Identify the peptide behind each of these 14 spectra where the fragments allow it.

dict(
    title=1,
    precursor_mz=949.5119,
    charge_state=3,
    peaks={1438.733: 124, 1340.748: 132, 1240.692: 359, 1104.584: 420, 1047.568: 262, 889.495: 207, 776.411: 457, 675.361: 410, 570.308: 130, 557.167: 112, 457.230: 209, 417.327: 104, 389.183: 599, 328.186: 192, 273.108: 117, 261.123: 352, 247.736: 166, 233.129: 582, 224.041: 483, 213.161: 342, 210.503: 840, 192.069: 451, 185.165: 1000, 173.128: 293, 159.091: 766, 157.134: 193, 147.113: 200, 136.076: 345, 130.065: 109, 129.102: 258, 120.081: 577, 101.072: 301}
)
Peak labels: 147.113 y1 +K, 675.361 y7, 776.411 y8 +T, 889.495 y9 +I, 1047.568 y11 +GT, 1104.584 y12 +G, 328.186 b3 +AIE[+14.0157], 457.230 b4 +E, 570.308 b5 +I, 1240.692 b12, 129.102 y1-18, 157.134 a2, 120.081 F immonium
Candidates: {"AIE[+14.0157]EIGKPLGAFVASSGTGGTITGTGEALK": "very low, 35%", "something else": "moderate, 65%"}

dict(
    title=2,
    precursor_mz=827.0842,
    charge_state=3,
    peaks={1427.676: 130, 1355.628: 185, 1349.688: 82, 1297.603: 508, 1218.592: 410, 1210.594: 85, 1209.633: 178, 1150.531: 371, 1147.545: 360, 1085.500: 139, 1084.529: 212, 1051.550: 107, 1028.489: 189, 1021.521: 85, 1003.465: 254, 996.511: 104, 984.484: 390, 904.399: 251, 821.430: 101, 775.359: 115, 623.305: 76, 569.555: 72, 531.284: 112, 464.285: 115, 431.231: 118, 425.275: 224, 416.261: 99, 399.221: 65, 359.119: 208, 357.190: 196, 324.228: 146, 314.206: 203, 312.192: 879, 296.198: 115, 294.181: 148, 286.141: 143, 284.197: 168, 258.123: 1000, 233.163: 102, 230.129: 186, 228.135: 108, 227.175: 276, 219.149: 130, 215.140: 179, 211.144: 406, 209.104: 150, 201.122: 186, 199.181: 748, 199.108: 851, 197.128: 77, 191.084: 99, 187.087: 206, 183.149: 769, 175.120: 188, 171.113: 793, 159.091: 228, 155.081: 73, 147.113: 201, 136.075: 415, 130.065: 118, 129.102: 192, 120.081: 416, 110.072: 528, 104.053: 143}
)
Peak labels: none made
Candidates: no reliable match

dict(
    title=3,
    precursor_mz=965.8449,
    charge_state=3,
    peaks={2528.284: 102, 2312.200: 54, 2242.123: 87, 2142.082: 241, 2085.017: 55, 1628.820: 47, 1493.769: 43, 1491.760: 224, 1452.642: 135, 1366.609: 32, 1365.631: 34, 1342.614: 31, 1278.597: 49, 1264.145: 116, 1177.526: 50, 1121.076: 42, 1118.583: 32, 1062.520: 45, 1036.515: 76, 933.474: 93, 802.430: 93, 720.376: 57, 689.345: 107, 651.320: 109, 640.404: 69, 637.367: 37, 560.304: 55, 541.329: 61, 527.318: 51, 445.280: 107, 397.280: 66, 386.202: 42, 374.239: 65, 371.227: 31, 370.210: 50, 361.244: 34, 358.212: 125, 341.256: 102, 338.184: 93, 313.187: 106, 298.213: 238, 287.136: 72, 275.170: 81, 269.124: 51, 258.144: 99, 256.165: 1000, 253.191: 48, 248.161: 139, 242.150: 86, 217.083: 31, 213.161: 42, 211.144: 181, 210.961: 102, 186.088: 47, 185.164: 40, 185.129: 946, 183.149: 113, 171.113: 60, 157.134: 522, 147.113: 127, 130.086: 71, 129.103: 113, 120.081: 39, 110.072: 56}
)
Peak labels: 147.113 y1 +K, 248.161 y2 +T, 361.244 y3 +I, 720.376 y6 +SE[+14.0157]E, 1118.583 y10, 1491.760 y13 +PEF, 1628.820 y14 +H, 2142.082 y20, 1121.076 y21^2 +V, 2312.200 y22 +A, 1264.145 y25^2 +GGT, 185.129 b2 +AL, 256.165 b3 +A, 129.103 y1-18, 130.086 y1-17, 802.430 y7-17, 689.345 y12-17^2, 637.367 b8-18, 157.134 a2, 171.113 int. IG, 185.164 int. LV-28, 186.088 int. NA, 213.161 int. LV, 242.150 int. AIG, 258.144 int. VGT, 287.136 int. GGTA, 298.213 int. LAI, 386.202 int. TGIN, 110.072 H immonium, 120.081 F immonium
Candidates: {"ALAIGGTAVGTGINAHPEFGELVSE[+14.0157]EITK": "low, 45%", "ALAIGGTAVGTGINAHPEFGELVSEE[+14.0157]ITK": "low, 45%", "something else": "very low, 10%"}

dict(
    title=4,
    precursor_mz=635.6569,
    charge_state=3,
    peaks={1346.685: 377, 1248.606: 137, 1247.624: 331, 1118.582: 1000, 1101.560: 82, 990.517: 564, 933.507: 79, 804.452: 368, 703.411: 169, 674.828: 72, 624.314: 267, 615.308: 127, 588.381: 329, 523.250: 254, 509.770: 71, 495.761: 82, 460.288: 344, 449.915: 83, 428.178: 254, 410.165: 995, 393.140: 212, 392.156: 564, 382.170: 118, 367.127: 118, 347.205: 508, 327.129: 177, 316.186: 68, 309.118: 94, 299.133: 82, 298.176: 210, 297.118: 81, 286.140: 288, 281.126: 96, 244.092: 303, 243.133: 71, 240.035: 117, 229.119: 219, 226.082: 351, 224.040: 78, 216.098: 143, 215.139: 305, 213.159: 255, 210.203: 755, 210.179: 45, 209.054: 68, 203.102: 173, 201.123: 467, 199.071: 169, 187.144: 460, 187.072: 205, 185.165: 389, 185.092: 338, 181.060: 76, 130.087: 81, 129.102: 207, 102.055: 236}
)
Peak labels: 347.205 y3 +SAR[+14.0157], 460.288 y4 +I, 588.381 y5 +K, 703.411 y6 +D, 804.452 y7 +T, 933.507 y8 +E, 990.517 y9 +G, 495.761 y9^2, 1118.582 y11 +GA, 1247.624 y12 +E, 624.314 y12^2, 1346.685 y13 +V, 244.092 b2 +EN, 1101.560 y11-17, 615.308 y12-18^2, 226.082 b2-18, 327.129 b3-18, 428.178 b4-18, 102.055 a1, 216.098 a2, 185.092 int. TT-18, 185.165 int. IV-28, 187.072 int. EG, 187.144 int. TI-28, 201.123 int. IS, 203.102 int. TT, 213.159 int. IV, 215.139 int. TI, 229.119 int. VE, 286.140 int. VEG, 298.176 int. TTI-18, 316.186 int. TTI
Candidates: {"ENTTIVEGAGETDKISAR[+14.0157]": "high, 85%", "something else": "very low, 15%"}
Share of listed intensity explained: 67% | Order not fixed by the main ion series: E1-N2, T3-I5, G8-A9, S16-R18

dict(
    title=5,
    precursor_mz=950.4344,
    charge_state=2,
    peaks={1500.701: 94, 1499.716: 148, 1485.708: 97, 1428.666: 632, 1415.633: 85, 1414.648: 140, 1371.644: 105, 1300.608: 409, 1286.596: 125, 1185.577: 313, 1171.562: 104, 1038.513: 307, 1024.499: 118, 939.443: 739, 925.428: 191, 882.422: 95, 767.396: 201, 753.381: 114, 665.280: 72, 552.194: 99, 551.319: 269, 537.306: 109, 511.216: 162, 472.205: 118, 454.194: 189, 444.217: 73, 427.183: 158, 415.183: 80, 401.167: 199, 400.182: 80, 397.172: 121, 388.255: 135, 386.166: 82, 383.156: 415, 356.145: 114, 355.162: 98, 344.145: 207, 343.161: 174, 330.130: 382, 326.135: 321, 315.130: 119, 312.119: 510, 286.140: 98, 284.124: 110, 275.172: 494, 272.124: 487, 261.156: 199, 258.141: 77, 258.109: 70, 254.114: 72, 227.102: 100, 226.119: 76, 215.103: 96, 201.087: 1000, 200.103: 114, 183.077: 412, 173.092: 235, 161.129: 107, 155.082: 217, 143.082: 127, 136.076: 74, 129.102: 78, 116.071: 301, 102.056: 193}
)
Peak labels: none made
Candidates: no reliable match

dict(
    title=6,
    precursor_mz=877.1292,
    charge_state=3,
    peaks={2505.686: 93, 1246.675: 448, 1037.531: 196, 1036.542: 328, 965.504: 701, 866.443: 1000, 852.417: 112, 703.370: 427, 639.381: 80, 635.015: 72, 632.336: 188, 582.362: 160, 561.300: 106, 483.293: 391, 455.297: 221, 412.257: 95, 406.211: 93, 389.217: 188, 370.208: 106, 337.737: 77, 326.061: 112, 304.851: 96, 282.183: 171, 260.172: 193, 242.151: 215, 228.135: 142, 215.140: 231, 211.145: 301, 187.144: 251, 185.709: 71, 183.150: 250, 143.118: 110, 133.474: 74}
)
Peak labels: 260.172 y2 +AR[+14.0157], 389.217 y3 +E, 561.300 y5 +TA, 632.336 y6 +A, 703.370 y7 +A, 866.443 y8 +Y, 965.504 y9 +V, 1036.542 y10 +A, 1246.675 y12 +PL, 242.151 b3 +AVA, 370.208 b5 +AG, 483.293 b6 +I, 582.362 b7 +V, 639.381 b8 +G, 143.118 a2, 455.297 a6, 183.150 int. PL-28, 211.145 int. PL, 228.135 int. VQ, 282.183 int. PLA
Candidates: {"AVAAGIVGVQVDGMDPLAVYAATAEAR[+14.0157]": "low, 55%", "AVAAGIVGVQVDGMDPLAVYAATAE[+14.0157]AR": "very low, 30%"}

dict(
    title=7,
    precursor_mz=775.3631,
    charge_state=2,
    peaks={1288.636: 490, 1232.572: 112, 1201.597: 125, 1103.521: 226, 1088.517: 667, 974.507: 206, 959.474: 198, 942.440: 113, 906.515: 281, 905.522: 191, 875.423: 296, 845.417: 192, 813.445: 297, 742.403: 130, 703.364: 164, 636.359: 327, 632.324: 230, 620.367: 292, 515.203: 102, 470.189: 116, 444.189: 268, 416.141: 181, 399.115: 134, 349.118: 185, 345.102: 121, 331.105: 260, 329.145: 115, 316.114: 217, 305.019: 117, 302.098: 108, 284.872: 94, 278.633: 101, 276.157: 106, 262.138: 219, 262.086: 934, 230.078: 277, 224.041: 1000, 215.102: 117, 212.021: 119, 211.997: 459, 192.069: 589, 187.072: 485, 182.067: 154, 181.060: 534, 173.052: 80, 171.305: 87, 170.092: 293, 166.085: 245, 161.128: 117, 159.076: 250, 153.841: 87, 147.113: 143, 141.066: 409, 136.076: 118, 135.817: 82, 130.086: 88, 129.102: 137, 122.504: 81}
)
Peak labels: 147.113 y1 +K, 262.138 y2 +D, 632.324 y5 +E[+14.0157]QV, 703.364 y6 +A, 959.474 y8 +QQ, 1088.517 y9 +E, 1201.597 y10 +I, 1288.636 y11 +S, 262.086 b2 +NM[+15.9949], 349.118 b3 +S, 129.102 y1-18, 130.086 y1-17, 942.440 y8-17, 331.105 b3-18, 444.189 b4-18
Candidates: {"NM[+15.9949]SIEQQAE[+14.0157]QVDK": "moderate, 65%", "NM[+15.9949]SIEQQAEQVD[+14.0157]K": "very low, 25%", "something else": "very low, 10%"}

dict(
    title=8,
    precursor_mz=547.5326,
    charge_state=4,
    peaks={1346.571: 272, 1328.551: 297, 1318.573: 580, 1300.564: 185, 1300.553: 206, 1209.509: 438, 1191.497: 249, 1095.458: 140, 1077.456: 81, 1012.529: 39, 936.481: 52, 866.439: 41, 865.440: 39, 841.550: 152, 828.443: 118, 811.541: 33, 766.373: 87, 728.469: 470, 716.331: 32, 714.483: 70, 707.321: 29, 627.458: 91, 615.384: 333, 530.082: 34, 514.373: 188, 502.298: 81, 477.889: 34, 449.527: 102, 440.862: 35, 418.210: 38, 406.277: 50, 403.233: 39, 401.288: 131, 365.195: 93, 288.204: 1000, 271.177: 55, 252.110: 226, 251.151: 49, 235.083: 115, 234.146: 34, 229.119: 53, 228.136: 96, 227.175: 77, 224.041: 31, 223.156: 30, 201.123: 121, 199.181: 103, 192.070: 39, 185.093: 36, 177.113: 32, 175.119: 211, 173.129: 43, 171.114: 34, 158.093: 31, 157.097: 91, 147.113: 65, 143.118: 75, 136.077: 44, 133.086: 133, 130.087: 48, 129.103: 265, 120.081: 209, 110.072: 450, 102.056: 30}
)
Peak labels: 175.119 y1 +R, 288.204 y2 +L, 403.233 y3 +D, 502.298 y4 +V, 615.384 y5 +L, 728.469 y6 +I, 841.550 y7 +L, 1095.458 b11, 1209.509 b12 +N, 1346.571 b13 +H, 158.093 y1-17, 271.177 y2-17, 1077.456 b11-18, 1191.497 b12-18, 1328.551 b13-18, 102.056 a1, 1318.573 a13, 143.118 int. GI-28, 171.114 int. GI, 199.181 int. LI-28, 201.123 int. DL-28, 223.156 int. HL-28, 227.175 int. LI, 229.119 int. DL, 251.151 int. HL, 252.110 int. NH, 365.195 int. NHL, 110.072 H immonium
Candidates: {"EGIQLVSGGTDNHLILVDLR + a calcium ion in place of two protons (+37.947 Da) (site open)": "low, 40%", "something else": "low, 60%"}

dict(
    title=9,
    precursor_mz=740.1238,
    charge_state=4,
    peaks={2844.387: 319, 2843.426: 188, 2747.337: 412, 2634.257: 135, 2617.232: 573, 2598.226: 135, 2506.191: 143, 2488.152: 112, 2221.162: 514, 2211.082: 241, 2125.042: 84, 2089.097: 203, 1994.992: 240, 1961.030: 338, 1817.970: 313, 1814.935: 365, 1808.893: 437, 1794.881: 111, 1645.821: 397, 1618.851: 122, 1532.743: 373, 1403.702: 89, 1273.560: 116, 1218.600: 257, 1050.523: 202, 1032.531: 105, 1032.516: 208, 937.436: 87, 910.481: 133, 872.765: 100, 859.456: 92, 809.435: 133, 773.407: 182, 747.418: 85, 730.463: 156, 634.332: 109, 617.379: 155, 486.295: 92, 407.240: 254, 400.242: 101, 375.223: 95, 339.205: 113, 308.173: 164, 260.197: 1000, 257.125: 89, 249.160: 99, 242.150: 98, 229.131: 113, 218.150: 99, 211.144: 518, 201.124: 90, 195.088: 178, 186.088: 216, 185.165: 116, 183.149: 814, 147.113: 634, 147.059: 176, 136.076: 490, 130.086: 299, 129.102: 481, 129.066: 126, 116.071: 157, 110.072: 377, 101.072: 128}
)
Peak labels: none made
Candidates: unassigned

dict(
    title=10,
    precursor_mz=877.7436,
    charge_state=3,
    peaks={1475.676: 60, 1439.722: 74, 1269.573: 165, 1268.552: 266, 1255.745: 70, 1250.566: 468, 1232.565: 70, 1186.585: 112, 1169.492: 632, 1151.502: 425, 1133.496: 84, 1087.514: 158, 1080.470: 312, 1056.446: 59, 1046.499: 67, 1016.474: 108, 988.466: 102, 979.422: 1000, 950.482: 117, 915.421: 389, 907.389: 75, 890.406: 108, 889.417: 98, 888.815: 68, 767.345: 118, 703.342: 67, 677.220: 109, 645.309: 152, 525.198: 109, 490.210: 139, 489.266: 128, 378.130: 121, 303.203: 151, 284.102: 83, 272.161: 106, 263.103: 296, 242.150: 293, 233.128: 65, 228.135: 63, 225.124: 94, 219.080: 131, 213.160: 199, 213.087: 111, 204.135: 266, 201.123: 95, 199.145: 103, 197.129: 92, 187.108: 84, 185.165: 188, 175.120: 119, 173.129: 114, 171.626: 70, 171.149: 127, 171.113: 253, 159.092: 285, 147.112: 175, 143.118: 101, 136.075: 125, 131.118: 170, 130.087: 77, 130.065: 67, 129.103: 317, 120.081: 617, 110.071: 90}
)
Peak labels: 147.112 y1 +K, 204.135 y2 +G, 303.203 y3 +V, 489.266 y5 +GE, 767.345 y7 +MM[+15.9949], 979.422 y9 +PD, 490.210 y9^2, 1080.470 y10 +T, 1151.502 y11 +A, 1250.566 y12 +V, 242.150 b2 +IQ, 645.309 b5 +QGW[+31.9898], 907.389 b7 +FD, 1169.492 b9 +FD, 1268.552 b10 +V, 129.103 y1-18, 130.087 y1-17, 187.108 y2-17, 703.342 y7-64, 915.421 y9-64, 1016.474 y10-64, 1087.514 y11-64, 1133.496 y11-18, 1186.585 y12-64, 1232.565 y12-18, 225.124 b2-17, 143.118 int. VA-28, 171.113 int. VA, 185.165 int. VI-28, 213.087 int. PD, 213.160 int. VI, 263.103 int. FD, 272.161 int. VAT, 378.130 int. DFD, 525.198 int. FDFD, 120.081 F immonium, 159.092 W immonium
Candidates: {"IQQGW[+31.9898]FDFDVIVATPDMM[+15.9949]GEVGK": "low, 45%", "IQQGW[+31.9898]FDFDVIVATPDM[+15.9949]MGEVGK": "low, 45%", "something else": "very low, 10%"}

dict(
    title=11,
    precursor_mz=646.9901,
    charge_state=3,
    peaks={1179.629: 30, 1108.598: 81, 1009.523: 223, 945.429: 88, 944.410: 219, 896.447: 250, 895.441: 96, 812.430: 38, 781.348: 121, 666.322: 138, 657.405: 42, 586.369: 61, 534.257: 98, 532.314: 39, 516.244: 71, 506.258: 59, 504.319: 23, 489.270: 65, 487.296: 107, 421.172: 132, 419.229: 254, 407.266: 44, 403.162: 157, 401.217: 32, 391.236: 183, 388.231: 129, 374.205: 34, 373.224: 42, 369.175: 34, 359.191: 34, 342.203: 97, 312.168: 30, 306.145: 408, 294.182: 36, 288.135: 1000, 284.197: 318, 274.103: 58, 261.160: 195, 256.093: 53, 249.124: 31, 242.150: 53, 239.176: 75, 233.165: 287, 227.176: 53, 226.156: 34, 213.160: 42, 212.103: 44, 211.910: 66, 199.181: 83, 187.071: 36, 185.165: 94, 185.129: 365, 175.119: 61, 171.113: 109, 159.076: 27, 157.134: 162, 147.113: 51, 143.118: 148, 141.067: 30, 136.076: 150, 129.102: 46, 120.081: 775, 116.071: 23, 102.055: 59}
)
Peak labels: 175.119 y1 +R, 666.322 y5, 781.348 y6 +D, 944.410 y7 +Y, 171.113 b2 +GI, 284.197 b3 +I, 143.118 a2, 212.103 int. GGP, 120.081 F immonium, 136.076 Y immonium
Candidates: {"GIILSGGPNSVYDE[+14.0157]NSFR": "very low, 35%", "something else": "moderate, 65%"}

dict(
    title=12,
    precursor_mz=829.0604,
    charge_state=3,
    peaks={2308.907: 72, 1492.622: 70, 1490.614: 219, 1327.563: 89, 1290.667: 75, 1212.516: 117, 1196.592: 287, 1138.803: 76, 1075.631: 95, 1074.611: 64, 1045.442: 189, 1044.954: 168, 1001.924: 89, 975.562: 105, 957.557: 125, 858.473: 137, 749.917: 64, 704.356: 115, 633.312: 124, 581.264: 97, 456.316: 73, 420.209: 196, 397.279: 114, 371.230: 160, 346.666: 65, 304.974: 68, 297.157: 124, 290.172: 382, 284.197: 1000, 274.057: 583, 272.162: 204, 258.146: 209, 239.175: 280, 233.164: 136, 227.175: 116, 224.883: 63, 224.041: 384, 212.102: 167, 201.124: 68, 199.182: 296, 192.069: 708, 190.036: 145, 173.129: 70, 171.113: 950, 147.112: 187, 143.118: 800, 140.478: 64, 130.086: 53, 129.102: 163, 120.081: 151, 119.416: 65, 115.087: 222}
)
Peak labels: 147.112 y1 +K, 290.172 y2 +E[+14.0157], 1212.516 y9, 1327.563 y10 +D, 1490.614 y11 +Y, 1044.954 y18^2, 171.113 b2 +GI, 284.197 b3 +I, 397.279 b4 +L, 129.102 y1-18, 130.086 y1-17, 272.162 y2-18, 143.118 a2, 173.129 int. LS-28, 199.182 int. II-28, 201.124 int. LS, 212.102 int. PN, 227.175 int. II, 258.146 int. LSG, 371.230 int. ILSG, 120.081 F immonium
Candidates: {"GIILSGGPNSVYDENSFRC[+71.0371]DE[+14.0157]K": "very low, 35%", "something else": "moderate, 65%"}

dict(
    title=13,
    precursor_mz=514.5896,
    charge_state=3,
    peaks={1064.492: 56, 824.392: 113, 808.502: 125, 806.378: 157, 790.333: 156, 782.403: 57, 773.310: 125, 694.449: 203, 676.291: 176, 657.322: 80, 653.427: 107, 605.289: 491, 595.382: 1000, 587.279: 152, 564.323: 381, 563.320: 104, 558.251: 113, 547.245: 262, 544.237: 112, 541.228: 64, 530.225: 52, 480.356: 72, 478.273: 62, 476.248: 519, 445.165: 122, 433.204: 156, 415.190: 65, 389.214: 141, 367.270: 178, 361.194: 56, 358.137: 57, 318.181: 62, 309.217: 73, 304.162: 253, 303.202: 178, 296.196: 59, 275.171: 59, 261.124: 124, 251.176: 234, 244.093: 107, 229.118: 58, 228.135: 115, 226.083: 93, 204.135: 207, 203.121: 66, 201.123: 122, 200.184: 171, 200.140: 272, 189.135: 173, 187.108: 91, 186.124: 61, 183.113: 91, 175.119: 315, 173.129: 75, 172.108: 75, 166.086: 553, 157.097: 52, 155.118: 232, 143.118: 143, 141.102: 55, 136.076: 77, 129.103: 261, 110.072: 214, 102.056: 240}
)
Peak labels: 175.119 y1 +R, 318.181 y2 +E[+14.0157], 389.214 y3 +A, 476.248 y4 +S, 605.289 y5 +E, 1064.492 y10, 228.135 b2 +NI, 478.273 b4 +IH, 824.392 b8, 587.279 y5-18, 806.378 b8-18, 200.140 a2, 102.056 E immonium, 110.072 H immonium
Candidates: {"NIIHGSDSLESAE[+14.0157]R": "low, 60%", "NIIHGSDSLESAER[+14.0157]": "very low, 25%", "something else": "very low, 15%"}

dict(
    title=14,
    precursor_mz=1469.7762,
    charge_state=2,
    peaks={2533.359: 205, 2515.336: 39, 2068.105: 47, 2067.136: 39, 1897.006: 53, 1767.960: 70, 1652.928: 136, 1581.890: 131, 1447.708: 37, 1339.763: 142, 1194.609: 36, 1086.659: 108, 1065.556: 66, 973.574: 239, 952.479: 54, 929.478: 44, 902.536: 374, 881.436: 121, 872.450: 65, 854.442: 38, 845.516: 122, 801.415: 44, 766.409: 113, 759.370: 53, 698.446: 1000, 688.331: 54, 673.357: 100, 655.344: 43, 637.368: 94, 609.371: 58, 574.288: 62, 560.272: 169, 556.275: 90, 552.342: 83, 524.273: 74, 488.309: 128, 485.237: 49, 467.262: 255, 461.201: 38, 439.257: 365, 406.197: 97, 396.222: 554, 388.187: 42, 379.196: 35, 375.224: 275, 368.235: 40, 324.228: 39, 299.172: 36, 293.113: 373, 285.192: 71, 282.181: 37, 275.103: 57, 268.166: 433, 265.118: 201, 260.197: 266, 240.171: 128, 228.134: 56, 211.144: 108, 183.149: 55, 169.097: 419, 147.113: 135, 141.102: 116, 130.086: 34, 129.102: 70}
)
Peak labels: 147.113 y1 +K, 260.197 y2 +I, 375.224 y3 +D, 488.309 y4 +I, 698.446 y6 +PL, 845.516 y7 +F, 902.536 y8 +G, 973.574 y9 +A, 1086.659 y10 +L, 1339.763 y13 +N[-17.0265]GV, 1581.890 y15 +LE, 1652.928 y16 +A, 1767.960 y17 +D, 1897.006 y18 +E, 2533.359 y25, 293.113 b2 +EY, 406.197 b3 +I, 574.288 b5 +PA, 673.357 b6 +V, 801.415 b7 +Q, 872.450 b8 +A, 929.478 b9 +G, 129.102 y1-18, 130.086 y1-17, 2515.336 y25-18, 275.103 b2-18, 388.187 b3-18, 485.237 b4-18, 556.275 b5-18, 655.344 b6-18, 854.442 b8-18, 265.118 a2, 141.102 int. PA-28, 169.097 int. PA, 183.149 int. IP-28, 211.144 int. IP, 228.134 int. VQ, 268.166 int. PAV, 282.181 int. IPA, 299.172 int. AVQ, 324.228 int. PLI, 396.222 int. PAVQ, 439.257 int. PLID, 467.262 int. PAVQA, 552.342 int. PLIDI
Candidates: {"EYIPAVQAGLEDALEN[-17.0265]GVLAGFPLIDIK": "moderate, 70%", "something else": "very low, 30%"}

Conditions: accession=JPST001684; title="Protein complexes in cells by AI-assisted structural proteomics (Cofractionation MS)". Organism of origin: Bacillus subtilis subsp. subtilis str. 168. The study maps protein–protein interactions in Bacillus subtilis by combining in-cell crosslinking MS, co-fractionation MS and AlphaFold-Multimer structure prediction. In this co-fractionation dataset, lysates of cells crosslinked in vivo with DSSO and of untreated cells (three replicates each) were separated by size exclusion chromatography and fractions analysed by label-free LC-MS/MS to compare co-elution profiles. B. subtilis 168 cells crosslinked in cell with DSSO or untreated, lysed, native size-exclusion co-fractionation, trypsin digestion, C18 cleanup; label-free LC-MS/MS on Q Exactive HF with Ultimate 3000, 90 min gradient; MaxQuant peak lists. Protein cleavage by trypsin.